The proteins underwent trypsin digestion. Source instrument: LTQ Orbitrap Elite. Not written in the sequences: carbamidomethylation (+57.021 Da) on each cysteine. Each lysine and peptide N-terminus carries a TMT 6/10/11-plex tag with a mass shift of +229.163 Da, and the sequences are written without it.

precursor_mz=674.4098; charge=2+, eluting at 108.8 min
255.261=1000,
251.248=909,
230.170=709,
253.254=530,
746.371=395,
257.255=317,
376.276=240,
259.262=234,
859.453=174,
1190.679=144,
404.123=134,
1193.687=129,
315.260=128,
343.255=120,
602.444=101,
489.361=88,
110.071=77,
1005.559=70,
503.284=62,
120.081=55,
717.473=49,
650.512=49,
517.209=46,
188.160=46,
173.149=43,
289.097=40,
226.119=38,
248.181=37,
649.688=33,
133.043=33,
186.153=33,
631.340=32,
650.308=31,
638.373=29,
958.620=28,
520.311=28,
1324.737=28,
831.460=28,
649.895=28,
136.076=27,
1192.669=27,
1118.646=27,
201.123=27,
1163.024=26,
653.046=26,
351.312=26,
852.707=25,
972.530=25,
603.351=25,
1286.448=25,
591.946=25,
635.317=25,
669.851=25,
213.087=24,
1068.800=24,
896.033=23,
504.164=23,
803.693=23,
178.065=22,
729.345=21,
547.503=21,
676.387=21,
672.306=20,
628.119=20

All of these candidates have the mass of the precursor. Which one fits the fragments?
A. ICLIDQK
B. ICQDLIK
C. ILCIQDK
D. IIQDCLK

Choose B, ICQDLIK.

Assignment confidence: confident, 98%
Annotated peaks: imm(C(cam)) 133.043, intact tag 230.170, a1 315.260, b1 343.255, y1 376.276, internal CQD 404.123, y2 489.361, b2 503.284, internal CQDL 517.209, y3 602.444, a3 603.351, b3 631.340, y4 717.473, b4-NH3 729.345, b4 746.371, a5 831.460, b5 859.453, b6 972.530, y6 1005.559